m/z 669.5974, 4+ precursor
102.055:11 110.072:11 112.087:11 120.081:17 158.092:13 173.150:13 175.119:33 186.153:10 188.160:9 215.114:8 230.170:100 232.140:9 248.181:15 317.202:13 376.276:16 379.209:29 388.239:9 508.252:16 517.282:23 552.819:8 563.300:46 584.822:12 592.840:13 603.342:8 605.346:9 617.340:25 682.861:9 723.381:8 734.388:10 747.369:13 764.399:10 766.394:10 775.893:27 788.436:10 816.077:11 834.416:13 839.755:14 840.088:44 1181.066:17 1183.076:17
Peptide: [TMT6plex]-SAETEK[TMT6plex]EMAN[Deamidated]MK[TMT6plex]EEFGR
How sure: 0.98
Elemental formula: C105[13C]12H190N25[15N]3O38S2; Precursor error: +2.0 ppm; Intensity explained: 65%; Bond coverage: 12 of 16; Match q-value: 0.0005; Source protein: Myosin-6 (Myh6, Q02566); Species: Mus musculus
Peak identities:
102.055 11 imm E
110.072 11 ?
112.087 11 imm R-NH3
120.081 17 imm F
158.092 13 y1-NH3
173.150 13 ?
175.119 33 y1
186.153 10 ?
188.160 9 ?
215.114 8 y2-NH3
230.170 100 tag ion
232.140 9 y2
248.181 15 ?
317.202 13 b1
376.276 16 ?
379.209 29 y3
388.239 9 b2
508.252 16 y4
517.282 23 b3
552.819 8 b6²⁺
563.300 46 y7²⁺
584.822 12 ?
592.840 13 ?
603.342 8 ?
605.346 9 ?
617.340 25 b7²⁺
682.861 9 b8²⁺
723.381 8 b13³⁺
734.388 10 ?
747.369 13 b5
764.399 10 ?
766.394 10 b14³⁺
775.893 27 b10²⁺
788.436 10 ?
816.077 11 ?
834.416 13 b16³⁺
839.755 14 ?
840.088 44 ?
1181.066 17 ?
1183.076 17 ?

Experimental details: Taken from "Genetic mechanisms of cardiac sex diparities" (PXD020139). The biological material was derived from Mus musculus. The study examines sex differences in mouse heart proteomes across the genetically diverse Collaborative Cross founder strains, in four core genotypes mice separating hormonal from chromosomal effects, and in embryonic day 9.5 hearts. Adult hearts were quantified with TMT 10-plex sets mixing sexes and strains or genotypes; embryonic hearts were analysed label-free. Cleaved with trypsin. Tandem mass spectra were obtained on Q Exactive HF by means of HCD fragmentation.